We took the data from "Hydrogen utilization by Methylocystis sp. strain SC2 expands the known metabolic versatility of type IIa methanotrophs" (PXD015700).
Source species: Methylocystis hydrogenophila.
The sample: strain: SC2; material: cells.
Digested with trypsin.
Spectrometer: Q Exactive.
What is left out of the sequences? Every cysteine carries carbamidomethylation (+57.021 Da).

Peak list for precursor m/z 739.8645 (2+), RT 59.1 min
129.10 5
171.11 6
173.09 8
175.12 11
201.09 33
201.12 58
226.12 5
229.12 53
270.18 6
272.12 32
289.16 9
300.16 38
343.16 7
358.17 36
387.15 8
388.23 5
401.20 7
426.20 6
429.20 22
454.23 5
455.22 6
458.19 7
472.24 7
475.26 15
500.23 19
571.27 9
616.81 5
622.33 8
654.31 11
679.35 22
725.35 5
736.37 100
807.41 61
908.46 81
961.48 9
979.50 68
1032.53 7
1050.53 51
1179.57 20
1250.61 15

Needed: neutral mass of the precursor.
1477.714 Da, calculated as (m/z − 1.00728) × 2.

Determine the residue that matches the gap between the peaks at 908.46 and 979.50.
Spacing 71.04 -> alanine (A), residue mass 71.04.

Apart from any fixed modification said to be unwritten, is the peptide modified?
The answer is no.

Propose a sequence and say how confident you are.
DIAEAATAGGFSVNR
Confidence: secure

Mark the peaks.
175.12 = y1, 289.16 = y2, 388.23 = y3, 475.26 = y4, 622.33 = y5, 679.35 = y6, 736.37 = y7, 807.41 = y8, 908.46 = y9, 979.50 = y10, 1050.53 = y11, 1179.57 = y12, 1250.61 = y13, 229.12 = b2, 300.16 = b3, 429.20 = b4, 500.23 = b5, 571.27 = b6, 961.48 = y10-H2O, 1032.53 = y11-H2O, 616.81 = y13-H2O 2+, 654.31 = b7-H2O, 725.35 = b8-H2O, 201.12 = a2, 401.20 = a4, 472.24 = a5, 173.09 = int. AT, 201.09 = int. AE, 272.12 = int. AEA, 343.16 = int. AEAA

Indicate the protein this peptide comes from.
Large ribosomal subunit protein bL9 (rplI, A0ABX6EFB0, Methylocystis rosea), residues 97 to 111.

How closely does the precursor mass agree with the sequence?
That is an error of -1.1 ppm, since the calculated m/z is 739.8653.

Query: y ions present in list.
y1, y2, y3, y4, y5, y6, y7, y8, y9, y10, y11, y12 and y13.